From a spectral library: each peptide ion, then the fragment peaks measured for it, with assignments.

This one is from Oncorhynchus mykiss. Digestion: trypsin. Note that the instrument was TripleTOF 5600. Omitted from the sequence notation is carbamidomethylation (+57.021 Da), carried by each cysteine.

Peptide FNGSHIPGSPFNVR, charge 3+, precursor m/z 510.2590
201.127/0.14
213.094/0.06
216.105/0.06
217.097/0.06
218.148/0.06
219.114/0.06
234.131/0.06
245.111/0.20
272.166/0.11
275.111/0.09
282.121/0.29 int(GSH)
290.134/0.52
292.131/0.17
294.180/0.11
316.679/0.25 y5++
318.126/0.17
357.248/0.55
472.280/0.15
474.828/0.17
502.249/0.14
504.602/0.14
535.296/0.28 y4+
543.230/0.25 b5+
560.350/0.28
573.335/0.23
628.311/0.14
632.348/0.61 y5+
656.319/0.30 b6+
684.357/0.17
691.407/0.09
702.366/0.98 y6-NH3+
776.417/0.23 y7+
802.519/0.08
807.421/0.08
810.380/0.14 b8+
821.407/0.06
821.461/0.17
873.460/1.00 y8+
880.395/0.08 b9-NH3+
888.453/0.58
897.419/0.14 b9+
898.464/0.06
915.421/0.06
950.480/0.20
987.565/0.08
1022.493/0.06
1037.532/0.17
1038.518/0.06
1132.598/0.06
1237.644/0.31
1279.547/0.03
1381.694/0.15 y13+
Match probability: 99%

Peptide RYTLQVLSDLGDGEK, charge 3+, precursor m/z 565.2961
213.158/0.11 int(VL)
216.117/0.11
217.096/0.11
231.119/0.11
239.086/0.11
243.125/0.11
253.174/0.11
271.108/0.11
333.176/0.16 y3+
336.859/0.17
404.202/0.16
406.198/0.22
421.222/0.38 b3+
427.255/0.33
438.237/0.16
448.207/0.16 y4+
487.223/0.29 y5-H2O+
505.224/0.50 y5+
517.311/0.16
534.315/0.28
541.341/0.16
551.329/0.28
600.278/0.11
634.365/0.28 a5+
662.359/1.00 b5+
663.378/0.27
702.384/0.16
733.333/0.34 y7+
733.422/0.43
761.429/0.83 b6+
802.389/0.17
814.401/0.25
820.371/0.71 y8+
833.461/0.22
841.490/0.38
874.500/0.22 b7+
913.479/0.16
915.423/0.16
933.454/0.61 y9+
946.399/0.22
946.509/0.16
957.437/0.11
1002.469/0.11
1032.479/0.11
1039.514/0.11
1041.535/0.11
1082.583/0.11
1083.552/0.11
1263.570/0.05
1281.597/0.05
1309.557/0.05
1341.562/0.05
1345.672/0.05
1461.738/0.06
Match probability: 99%

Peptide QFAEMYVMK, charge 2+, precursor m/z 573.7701
201.091/0.50
203.119/0.13
213.159/0.09
215.147/0.09
217.086/0.09
230.128/0.14
231.113/1.00
248.134/0.18
258.129/0.23 b2-H2O+
259.117/0.23
278.158/0.86 y2+
332.123/0.18
377.217/0.36 y3+
394.187/0.18
409.225/0.18
441.791/0.18
458.203/0.23 b4-H2O+
459.182/0.21 b4-NH3+
495.223/0.22
496.207/0.27
540.284/0.54 y4+
565.262/0.11 precursor-NH3++
589.236/0.23 b5-H2O+
671.340/0.86
724.310/0.18
725.315/0.23
752.312/0.59 b6-H2O+
760.354/0.13
771.387/0.13
782.359/0.13 y6-H2O+
800.372/0.40 y6+
849.477/0.09
851.369/0.77 b7-H2O+
871.403/0.77 y7+
905.498/0.14
960.511/0.09
982.429/0.13 b8-H2O+
998.520/0.14
1000.444/0.09 b8+
1000.539/0.09
1010.323/0.09
1018.476/0.20 y8+
1018.542/0.12
1128.519/0.82
1134.614/0.09
1441.564/0.05
Match probability: 99%